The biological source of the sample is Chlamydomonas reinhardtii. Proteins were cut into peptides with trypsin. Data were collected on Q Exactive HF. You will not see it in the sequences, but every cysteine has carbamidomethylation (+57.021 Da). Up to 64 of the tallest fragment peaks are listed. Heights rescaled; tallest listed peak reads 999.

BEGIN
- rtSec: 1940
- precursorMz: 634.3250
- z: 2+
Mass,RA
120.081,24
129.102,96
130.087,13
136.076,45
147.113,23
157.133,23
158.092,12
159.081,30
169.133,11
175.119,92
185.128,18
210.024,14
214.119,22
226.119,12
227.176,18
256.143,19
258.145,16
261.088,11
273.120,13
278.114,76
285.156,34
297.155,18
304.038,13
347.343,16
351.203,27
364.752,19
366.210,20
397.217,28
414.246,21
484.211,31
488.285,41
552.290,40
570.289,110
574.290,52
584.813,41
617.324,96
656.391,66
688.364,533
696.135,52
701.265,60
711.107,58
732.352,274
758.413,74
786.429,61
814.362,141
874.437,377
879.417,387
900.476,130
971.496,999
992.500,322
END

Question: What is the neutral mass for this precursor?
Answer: Neutral mass: 1266.635 Da; formula: (m/z − 1.00728) × 2.

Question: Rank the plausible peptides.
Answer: [Gln->pyro-Glu]-QGKPWAEVVDR
Estimated probability: 99%
Lower-ranked matches: none found

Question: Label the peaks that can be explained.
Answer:
158.092: y1-NH3
175.119: y1
273.120: y2-NH3
297.155: b3
488.285: y4
570.289: y10-NH3^2
617.324: y5
688.364: y6
874.437: y7
971.496: y8

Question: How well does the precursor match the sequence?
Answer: The calculated m/z comes out at 634.3251, for an error of -0.2 ppm.

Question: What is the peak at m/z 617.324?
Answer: m/z 617.324: y5, the last 5 residues (EVVDR), charge 1+.

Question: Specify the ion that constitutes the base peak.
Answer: It is y8 at m/z 971.496: the last 8 residues (PWAEVVDR), charge 1+.